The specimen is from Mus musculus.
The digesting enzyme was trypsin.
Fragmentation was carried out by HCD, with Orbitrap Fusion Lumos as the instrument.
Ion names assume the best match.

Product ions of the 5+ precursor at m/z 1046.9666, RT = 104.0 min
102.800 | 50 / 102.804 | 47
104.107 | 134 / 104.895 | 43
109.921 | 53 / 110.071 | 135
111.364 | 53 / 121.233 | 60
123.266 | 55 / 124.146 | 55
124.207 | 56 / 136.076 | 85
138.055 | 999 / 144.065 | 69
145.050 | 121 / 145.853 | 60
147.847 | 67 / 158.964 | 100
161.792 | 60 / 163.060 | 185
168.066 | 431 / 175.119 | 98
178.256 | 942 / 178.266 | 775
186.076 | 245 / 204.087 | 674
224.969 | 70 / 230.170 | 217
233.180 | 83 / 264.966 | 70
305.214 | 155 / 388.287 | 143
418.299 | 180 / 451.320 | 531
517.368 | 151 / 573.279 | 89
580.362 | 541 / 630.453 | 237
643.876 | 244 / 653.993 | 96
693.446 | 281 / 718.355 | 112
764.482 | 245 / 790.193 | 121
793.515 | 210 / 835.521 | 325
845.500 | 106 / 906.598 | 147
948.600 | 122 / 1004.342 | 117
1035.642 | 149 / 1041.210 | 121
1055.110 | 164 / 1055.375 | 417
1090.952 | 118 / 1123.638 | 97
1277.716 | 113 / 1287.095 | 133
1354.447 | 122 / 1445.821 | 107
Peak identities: {"451.32": "y(1)", "580.36": "y(2)", "693.45": "y(3)", "764.48": "y(4)", "835.52": "y(5)", "948.60": "y(6)", "418.30": "b(1)", "517.37": "b(2)", "630.45": "b(3)", "793.52": "b(4)", "906.60": "b(5)", "1035.64": "b(6)", "643.88": "b(8)^2+", "1123.64": "b(14)-17^2+", "138.06": "ox HexNAc fragment", "144.07": "ox HexNAc fragment", "168.07": "ox HexNAc-2H2O", "186.08": "ox HexNAc-H2O", "204.09": "ox HexNAc", "1004.34": "Y0^4+", "1055.11": "Y1^4+", "110.07": "imm H", "136.08": "imm Y", "305.21": "tag ion"}
Leading candidate: [+304.2071]-LVLYLEHNLEK[+304.2071]N[+1216.4229]STK[+304.2071]EEILAALEK[+304.2071]
Posterior probability: 90%
Modified residues: a TMTpro tag on the N-terminus, a TMTpro tag on K11, an N-glycan of composition HexNAc2Hex5 on N12, a TMTpro tag on K15 and a TMTpro tag on K24; Chemical formula: C204[13C]28H385N37[15N]8O87; Calculated mass: 5229.7788 Da; Explained intensity: 55%; Bonds covered: 13 of 23; Taxon: Mus musculus; Residues the ladder does not order: H7-N8, L9-I18